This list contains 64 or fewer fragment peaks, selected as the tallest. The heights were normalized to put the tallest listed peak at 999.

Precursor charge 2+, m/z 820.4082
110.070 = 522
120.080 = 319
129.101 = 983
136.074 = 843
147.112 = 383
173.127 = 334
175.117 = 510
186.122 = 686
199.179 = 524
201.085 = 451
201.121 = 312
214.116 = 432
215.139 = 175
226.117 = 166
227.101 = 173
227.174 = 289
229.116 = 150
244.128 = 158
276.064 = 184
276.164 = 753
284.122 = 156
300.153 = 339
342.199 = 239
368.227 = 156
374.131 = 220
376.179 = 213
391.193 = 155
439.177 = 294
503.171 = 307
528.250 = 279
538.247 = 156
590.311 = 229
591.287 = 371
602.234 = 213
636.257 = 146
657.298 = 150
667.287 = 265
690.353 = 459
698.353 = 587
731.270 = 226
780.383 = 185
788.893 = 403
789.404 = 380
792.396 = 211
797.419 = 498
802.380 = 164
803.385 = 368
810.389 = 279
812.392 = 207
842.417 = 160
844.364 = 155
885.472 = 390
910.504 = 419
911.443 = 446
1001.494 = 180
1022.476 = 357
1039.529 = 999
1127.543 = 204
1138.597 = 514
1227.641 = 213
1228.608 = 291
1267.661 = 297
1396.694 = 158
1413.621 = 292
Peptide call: ILDC[Carbamidomethyl]VQTGYTLNDK
Probability: 0.99
Mods: carbamidomethylation on C4; Elemental formula: C70H114N18O25S; Matched intensity: 26%; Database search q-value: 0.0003
Explained peaks:
| m/z | ion |
|---|---|
| 129.101 | y1-18 |
| 136.074 | immonium Y |
| 199.179 | a2 |
| 911.443 | y8 |
| 147.112 | y1 |
| 1022.476 | y9-17 |
| 1413.621 | y12 |
| 227.174 | b2 |
| 810.389 | y7 |
| 342.199 | b3 |
| 590.311 | y5 |
| 376.179 | y3 |
| 812.392 | b7-18 |
| 244.128 | y2-18 |

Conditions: The study tests how 312 therapeutic compounds affect the metaproteomes of six ex vivo cultured human gut microbiota, looking at functional redundancy and antimicrobial resistance proteins. This deposit holds two label-free runs from the drug-screen plates. Recorded for this sample: organism: human gut metagenome; material: feces (ex vivo cultured gut microbiota). Digestion was done with trypsin. Peptides were fragmented with HCD and the spectra were recorded on Orbitrap Exploris 480.